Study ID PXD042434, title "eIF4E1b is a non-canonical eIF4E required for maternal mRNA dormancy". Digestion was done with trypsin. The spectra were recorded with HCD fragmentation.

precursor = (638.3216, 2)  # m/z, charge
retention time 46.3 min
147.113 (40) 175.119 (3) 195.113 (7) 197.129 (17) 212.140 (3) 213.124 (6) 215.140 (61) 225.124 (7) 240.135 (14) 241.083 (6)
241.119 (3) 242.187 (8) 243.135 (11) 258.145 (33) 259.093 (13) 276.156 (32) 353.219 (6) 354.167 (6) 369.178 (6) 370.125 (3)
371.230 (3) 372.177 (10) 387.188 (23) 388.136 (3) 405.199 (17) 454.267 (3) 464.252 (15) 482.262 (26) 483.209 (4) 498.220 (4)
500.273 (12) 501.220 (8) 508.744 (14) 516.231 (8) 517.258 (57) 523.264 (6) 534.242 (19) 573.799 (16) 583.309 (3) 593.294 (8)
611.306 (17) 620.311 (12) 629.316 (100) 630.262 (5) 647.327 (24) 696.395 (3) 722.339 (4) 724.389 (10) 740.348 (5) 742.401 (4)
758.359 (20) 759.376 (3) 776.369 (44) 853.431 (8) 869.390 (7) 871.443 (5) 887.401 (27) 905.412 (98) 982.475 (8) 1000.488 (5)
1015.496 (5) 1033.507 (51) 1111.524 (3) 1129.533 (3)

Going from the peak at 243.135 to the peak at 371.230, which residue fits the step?
The gap equals 128.095 and corresponds to lysine (K), which has a residue mass of 128.095.

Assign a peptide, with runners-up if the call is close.
ELKEELEEEK
Reliability: 99%

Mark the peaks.
- 629.316: b5
- 905.412: y7
- 215.140: a2
- 517.258: y8(2+)
- 1033.507: y8
- 776.369: y6
- 147.113: y1
- 258.145: y2-H2O
- 276.156: y2
- 887.401: y7-H2O
- 482.262: b4-H2O
- 647.327: y5
- 387.188: y3-H2O
- 758.359: y6-H2O
- 534.242: y4
- 611.306: b5-H2O
- 405.199: y3
- 573.799: y9(2+)
- 508.744: y8-NH3(2+)
- 259.093: EE internal
- 500.273: b4
- 243.135: b2
- 372.177: EEL internal
- 724.389: b6-H2O
- 501.220: EELE internal
- 516.231: y4-H2O
- 982.475: b8-H2O
- 853.431: b7-H2O
- 242.187: LK internal
- 225.124: b2-H2O
- 354.167: EEL-H2O internal
- 241.083: EE-H2O internal
- 353.219: b3-H2O
- 1000.488: b8
- 871.443: b7
- 1015.496: y8-H2O
- 742.401: b6
- 1111.524: b9-H2O
- 388.136: EEE internal
- 1129.533: b9
- 371.230: b3
- 370.125: EEE-H2O internal

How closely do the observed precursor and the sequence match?
Calculated m/z: 638.3194; error: +3.5 ppm.